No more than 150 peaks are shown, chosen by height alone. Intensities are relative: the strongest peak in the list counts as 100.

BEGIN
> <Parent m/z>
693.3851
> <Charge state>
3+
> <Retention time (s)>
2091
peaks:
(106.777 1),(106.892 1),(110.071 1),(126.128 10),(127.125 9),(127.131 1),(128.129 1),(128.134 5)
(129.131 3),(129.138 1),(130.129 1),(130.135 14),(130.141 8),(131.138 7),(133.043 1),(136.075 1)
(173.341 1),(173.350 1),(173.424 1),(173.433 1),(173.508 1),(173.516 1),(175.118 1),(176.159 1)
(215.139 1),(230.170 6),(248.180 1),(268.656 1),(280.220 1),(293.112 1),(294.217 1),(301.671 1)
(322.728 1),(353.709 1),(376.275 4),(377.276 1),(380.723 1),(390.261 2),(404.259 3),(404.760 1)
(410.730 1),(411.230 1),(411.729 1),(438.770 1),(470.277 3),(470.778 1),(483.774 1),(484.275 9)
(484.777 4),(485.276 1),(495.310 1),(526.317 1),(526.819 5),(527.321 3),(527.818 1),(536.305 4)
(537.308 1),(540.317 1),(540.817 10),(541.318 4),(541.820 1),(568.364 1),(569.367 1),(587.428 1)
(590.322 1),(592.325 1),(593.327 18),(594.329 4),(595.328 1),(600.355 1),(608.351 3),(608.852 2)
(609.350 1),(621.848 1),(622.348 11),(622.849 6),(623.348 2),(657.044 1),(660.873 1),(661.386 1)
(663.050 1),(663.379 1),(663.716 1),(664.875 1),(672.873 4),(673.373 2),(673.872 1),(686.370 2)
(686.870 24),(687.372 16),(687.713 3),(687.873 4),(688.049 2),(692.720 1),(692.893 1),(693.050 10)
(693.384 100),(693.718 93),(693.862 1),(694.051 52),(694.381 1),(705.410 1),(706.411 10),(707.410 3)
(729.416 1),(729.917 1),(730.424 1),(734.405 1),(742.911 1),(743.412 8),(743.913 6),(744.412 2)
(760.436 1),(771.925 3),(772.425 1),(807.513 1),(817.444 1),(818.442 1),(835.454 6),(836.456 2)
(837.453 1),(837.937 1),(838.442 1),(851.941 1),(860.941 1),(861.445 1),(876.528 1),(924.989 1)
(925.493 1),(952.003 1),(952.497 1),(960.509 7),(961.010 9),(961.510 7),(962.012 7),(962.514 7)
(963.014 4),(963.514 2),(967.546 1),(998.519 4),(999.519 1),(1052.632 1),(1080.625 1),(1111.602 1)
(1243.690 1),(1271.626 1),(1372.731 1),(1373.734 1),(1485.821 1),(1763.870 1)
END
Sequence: [+229.1629]-K[+229.1629]GYC[+57.0215]LYELGC[+57.0215]K[+229.1629] 99%
Modified residues: a TMT 6/10/11-plex tag on the N-terminus, a TMT 6/10/11-plex tag on K1, carbamidomethylation on C4, carbamidomethylation on C10 and a TMT 6/10/11-plex tag on K11 | Chemical formula: C85[13C]12H155N18[15N]3O24S2 | Mass error: +1.2 ppm | Explained intensity: 80% | Cleavages seen: 10 of 10 | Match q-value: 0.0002 | Measured neutral mass: 2077.133 Da
Marked peaks: 126.128 -> tag reporter, 127.125 -> tag reporter, 127.131 -> tag reporter, 128.129 -> tag reporter, 128.134 -> tag reporter, 129.131 -> tag reporter, 129.138 -> tag reporter, 130.129 -> tag reporter, 130.135 -> tag reporter, 130.141 -> tag reporter, 131.138 -> tag reporter, 133.043 -> Imm-C(cam), 136.075 -> Imm-Y, 230.170 -> cleaved tag, 268.656 -> y2^2+, 293.112 -> int. YE, 294.217 -> b1^2+, 322.728 -> b2^2+, 353.709 -> y4^2+, 376.275 -> y1, 377.276 -> y1 13C, 404.259 -> b3^2+, 404.760 -> b3^2+ 13C, 484.275 -> b4^2+, 484.777 -> b4^2+ 13C, 485.276 -> b4^2+ 13C2, 536.305 -> y2, 537.308 -> y2 13C, 540.817 -> b5^2+, 541.318 -> b5^2+ 13C, 541.820 -> b5^2+ 13C2, 587.428 -> b1, 593.327 -> y3, 594.329 -> y3 13C, 595.328 -> y3 13C2, 622.348 -> b6^2+, 622.849 -> b6^2+ 13C, 623.348 -> b6^2+ 13C2, 686.870 -> b7^2+, 687.372 -> b7^2+ 13C, 687.873 -> b7^2+ 13C2, 693.384 -> precursor^3+, 693.718 -> precursor^3+ 13C, 694.051 -> precursor^3+ 13C2, 694.381 -> precursor^3+ 13C3, 706.411 -> y4, 707.410 -> y4 13C, 734.405 -> b8-18^2+, 743.412 -> b8^2+, 743.913 -> b8^2+ 13C, 744.412 -> b8^2+ 13C2, 771.925 -> b9^2+, 772.425 -> b9^2+ 13C, 807.513 -> b3, 817.444 -> y5-18, 818.442 -> y5-18 13C, 835.454 -> y5, 836.456 -> y5 13C, 837.453 -> y5 13C2, 851.941 -> b10^2+, 967.546 -> b4, 998.519 -> y6, 999.519 -> y6 13C, 1052.632 -> a5, 1080.625 -> b5, 1111.602 -> y7, 1243.690 -> b6, 1271.626 -> y8, 1372.731 -> b7, 1373.734 -> b7 13C, 1485.821 -> b8

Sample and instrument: In terms of species, the sample is from Oceanidesulfovibrio marinus. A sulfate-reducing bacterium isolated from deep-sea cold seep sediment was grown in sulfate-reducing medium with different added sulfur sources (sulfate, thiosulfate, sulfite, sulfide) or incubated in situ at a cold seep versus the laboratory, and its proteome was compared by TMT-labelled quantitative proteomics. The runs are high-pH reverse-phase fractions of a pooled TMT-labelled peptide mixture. The sample: run type: fraction series; strain: CS1; material: cells. The protein sample was treated with trypsin for digestion. Instrument and fragmentation method: Q Exactive Plus, HCD.